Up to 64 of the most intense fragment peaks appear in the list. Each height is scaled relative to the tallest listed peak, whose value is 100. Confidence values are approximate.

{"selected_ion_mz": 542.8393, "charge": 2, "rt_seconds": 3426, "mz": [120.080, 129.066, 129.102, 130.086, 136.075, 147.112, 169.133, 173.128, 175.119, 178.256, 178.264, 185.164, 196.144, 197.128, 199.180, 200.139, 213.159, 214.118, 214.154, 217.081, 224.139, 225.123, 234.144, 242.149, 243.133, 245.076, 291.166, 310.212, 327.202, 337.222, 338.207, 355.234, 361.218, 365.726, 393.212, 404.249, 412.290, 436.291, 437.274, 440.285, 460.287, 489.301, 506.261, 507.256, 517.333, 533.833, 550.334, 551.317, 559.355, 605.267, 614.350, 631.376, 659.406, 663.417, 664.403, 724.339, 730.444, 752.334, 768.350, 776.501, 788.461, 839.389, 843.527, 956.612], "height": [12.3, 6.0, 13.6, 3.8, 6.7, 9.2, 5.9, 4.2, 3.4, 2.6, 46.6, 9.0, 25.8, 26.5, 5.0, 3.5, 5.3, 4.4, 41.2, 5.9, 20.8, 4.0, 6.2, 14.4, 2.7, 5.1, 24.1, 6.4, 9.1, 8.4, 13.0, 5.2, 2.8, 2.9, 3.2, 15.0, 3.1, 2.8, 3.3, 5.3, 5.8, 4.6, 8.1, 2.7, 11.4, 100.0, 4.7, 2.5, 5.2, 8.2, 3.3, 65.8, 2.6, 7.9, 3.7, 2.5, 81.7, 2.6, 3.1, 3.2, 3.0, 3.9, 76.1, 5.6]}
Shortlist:
#1 QIIVNLLGSK	99%
PTMs: none
Precursor mass error: -1.1 ppm
Precursor neutral mass: 1083.664 Da
Identified fragments:
y1-H2O	129.10
y1-NH3	130.09
y1	147.11
int IV-CO	185.16
int IV	213.16
int VN	214.12
a2	214.15
b2-H2O	224.14
b2-NH3	225.12
y2	234.14
b2	242.15
y3	291.17
int IVN	327.20
b3-H2O	337.22
b3-NH3	338.21
b3	355.23
y7^2	365.73
y4	404.25
b4-H2O	436.29
b4-NH3	437.27
int IIVN	440.29
y5	517.33
p-H2O^2	533.83
b5-H2O	550.33
b5-NH3	551.32
y6-NH3	614.35
y6	631.38
b6-H2O	663.42
b6-NH3	664.40
y7	730.44
b7-H2O	776.50
y8	843.53
y9	956.61
Further peaks fit a co-eluting peptide: DREGFFTNGLTLGAK (3+), giving y5 489.30, b5 605.27, y7 659.41, b6 752.33

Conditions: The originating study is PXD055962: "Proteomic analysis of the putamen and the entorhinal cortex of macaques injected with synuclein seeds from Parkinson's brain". Baboons were injected in the striatum with small or large alpha-synuclein proteopathic seeds purified from Parkinson's disease brains to study prion-like spreading in primates. Proteomics of the putamen (local) and entorhinal cortex (distant) was performed to assess temporal and spatial responses to seed injection. Experimental condition: organism: Papio (baboon). Digestion of the proteins employed trypsin. Spectra were recorded on Orbitrap Fusion Lumos using HCD fragmentation.